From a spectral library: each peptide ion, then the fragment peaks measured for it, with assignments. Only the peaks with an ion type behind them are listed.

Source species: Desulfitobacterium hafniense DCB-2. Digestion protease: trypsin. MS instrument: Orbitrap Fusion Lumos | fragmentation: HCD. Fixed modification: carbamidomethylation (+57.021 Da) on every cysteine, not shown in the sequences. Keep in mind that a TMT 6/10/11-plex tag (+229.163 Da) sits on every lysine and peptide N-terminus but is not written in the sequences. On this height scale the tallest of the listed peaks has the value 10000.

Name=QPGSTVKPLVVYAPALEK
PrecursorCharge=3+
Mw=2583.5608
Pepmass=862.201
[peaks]
* 230.171 = 10000 [intact tag]
* 358.231 = 7168 [b1]
* 786.497 = 6299 [y5]
* 330.236 = 3774 [a1]
* 376.278 = 2913 [y1]
* 684.433 = 2734 [b9++ M+1]
* 733.967 = 2349 [b10++ M+1]
* 578.862 = 2211 [b7++]
* 799.493 = 2126 [internal PGSTVK]
* 857.535 = 2056 [y6]
* 683.931 = 1970 [b9++]
* 733.466 = 1875 [b10++]
* 505.322 = 1715 [y2]
* 618.406 = 1554 [y3]
* 1020.598 = 1542 [y7]
* 1119.668 = 1132 [y8]
* 865.033 = 979 [b12++ M+1]
* 783.000 = 845 [b11++]
* 689.444 = 843 [y4]
* 1428.873 = 763 [y11]
* 700.387 = 704 [b5]
* 310.214 = 665 [internal PLV]
* 169.098 = 631 [internal AP]
* 211.145 = 603 [internal PL]
* 1157.719 = 585 [b7 M+1]
* 1156.715 = 539 [b7]
* 1002.596 = 501 [y7-H2O]
* 864.532 = 473 [b12++]
* 599.340 = 469 [b4]
* 282.183 = 449 [internal PAL]
* 667.475 = 442 [internal VKPL]
* 141.103 = 406 [internal AP-CO]
Chance of being right: 99%

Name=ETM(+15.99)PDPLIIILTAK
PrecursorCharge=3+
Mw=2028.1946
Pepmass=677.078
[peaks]
* 819.381 = 10000 [b5]
* 548.365 = 7632 [y3]
* 1029.519 = 6514 [b7]
* 607.300 = 6304 [b3]
* 661.450 = 5103 [y4]
* 447.317 = 4941 [y2]
* 376.279 = 4514 [y1]
* 213.089 = 3428 [internal PD]
* 755.383 = 2759 [b5-CH4SO]
* 183.151 = 2622 [internal PL-CO]
* 774.534 = 2603 [y5]
* 230.172 = 2432 [intact tag]
* 1142.604 = 2404 [b8]
* 199.182 = 1718 [internal LI-CO]
* 887.619 = 1648 [y6]
* 965.520 = 1503 [b7-CH4SO]
* 211.146 = 1220 [internal PL]
* 227.177 = 1020 [internal LI]
* 460.264 = 930 [b2]
* 1078.605 = 875 [b8-CH4SO]
* 1001.524 = 756 [a7]
* 1255.688 = 715 [b9]
* 324.231 = 680 [internal PLI]
* 643.439 = 673 [y4-H2O]
* 543.302 = 670 [b3-CH4SO]
* 359.216 = 538 [b1]
* 916.434 = 531 [b6]
* 1000.703 = 389 [y7]
* 1114.609 = 381 [a8]
* 530.354 = 370 [y3-H2O]
* 756.523 = 327 [y5-H2O]
* 423.227 = 320 [internal PDPL]
* 185.093 = 278 [internal PD-CO]
* 801.371 = 271 [b5-H2O]
* 215.141 = 261 [internal LT]
* 310.142 = 252 [internal PDP]
* 442.254 = 235 [b2-H2O]
* 589.289 = 227 [b3-H2O]
* 869.611 = 226 [y6-H2O]
Chance of being right: 99%